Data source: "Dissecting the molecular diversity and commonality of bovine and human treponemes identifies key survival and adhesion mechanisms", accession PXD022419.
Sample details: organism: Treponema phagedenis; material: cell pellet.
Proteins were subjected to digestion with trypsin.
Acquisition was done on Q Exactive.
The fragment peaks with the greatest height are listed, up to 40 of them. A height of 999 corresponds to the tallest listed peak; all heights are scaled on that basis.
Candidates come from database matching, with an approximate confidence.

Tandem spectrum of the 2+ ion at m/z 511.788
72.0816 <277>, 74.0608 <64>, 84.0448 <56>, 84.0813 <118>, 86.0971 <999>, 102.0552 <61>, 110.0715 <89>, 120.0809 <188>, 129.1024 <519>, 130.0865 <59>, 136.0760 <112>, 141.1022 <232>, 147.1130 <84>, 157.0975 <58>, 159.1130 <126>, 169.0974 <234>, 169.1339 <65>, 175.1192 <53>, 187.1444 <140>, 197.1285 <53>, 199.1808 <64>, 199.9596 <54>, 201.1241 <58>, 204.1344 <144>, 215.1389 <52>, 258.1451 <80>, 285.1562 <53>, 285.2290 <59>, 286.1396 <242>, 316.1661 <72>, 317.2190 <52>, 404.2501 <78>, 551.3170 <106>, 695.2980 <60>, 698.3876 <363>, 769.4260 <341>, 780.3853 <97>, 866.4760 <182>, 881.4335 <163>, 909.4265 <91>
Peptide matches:
1. GVPAFFSIGK	0.99
Formula: C50H75N11O12; Calculated monoisotopic mass: 1021.5597 Da; Share of listed intensity explained: 73%; Cleavages seen: 8 of 9; Neutral mass: 1021.561 Da; Stretches of unproven order: G1-V2
Fragment ions: 86.10 (imm. L/I), 129.10 (a2), 698.39 (y6), 769.43 (y7), 72.08 (imm. V), 169.10 (int(PA)), 141.10 (int(PA-CO)), 120.08 (imm. F), 866.48 (y8), 204.13 (y2), 84.08 (imm. K-NH3), 551.32 (y5), 147.11 (y1), 258.15 (int(SIG)), 404.25 (y4), 316.17 (int(PAF)), 169.13 (int(VP-CO)), 130.09 (y1-NH3), 157.10 (b2), 201.12 (int(SI)), 197.13 (int(VP)), 317.22 (y3)